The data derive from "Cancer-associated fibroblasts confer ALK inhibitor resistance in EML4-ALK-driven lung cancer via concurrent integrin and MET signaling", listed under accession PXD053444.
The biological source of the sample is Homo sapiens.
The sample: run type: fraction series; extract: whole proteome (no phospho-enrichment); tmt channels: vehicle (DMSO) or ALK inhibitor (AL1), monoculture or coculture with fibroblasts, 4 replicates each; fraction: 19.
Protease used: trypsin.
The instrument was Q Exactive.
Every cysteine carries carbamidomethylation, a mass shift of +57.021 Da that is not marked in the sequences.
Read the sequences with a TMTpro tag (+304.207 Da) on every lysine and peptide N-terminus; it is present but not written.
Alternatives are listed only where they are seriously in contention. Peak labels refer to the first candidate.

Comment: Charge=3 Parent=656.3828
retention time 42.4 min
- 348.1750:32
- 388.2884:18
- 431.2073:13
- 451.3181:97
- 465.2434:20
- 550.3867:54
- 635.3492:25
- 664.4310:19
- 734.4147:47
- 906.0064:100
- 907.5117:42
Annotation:
451.3181  y1
465.2434  b1
550.3867  y2
635.3492  b3
664.4310  y3
734.4147  b4
907.5117  y6
Putative peptide: CGLVIGRGGENVK
Estimated confidence: 0.99
Modifications: only the fixed ones
Formula: C72[13C]14H149N21[15N]4O24S
Calculated mass: 1966.1279 Da
Matched intensity: 65%
Source protein: Far upstream element-binding protein 2 (KHSRP, Q92945)
Position in protein: 436-448
Order taken from the database: G2-L3, I5-R7, G8-E10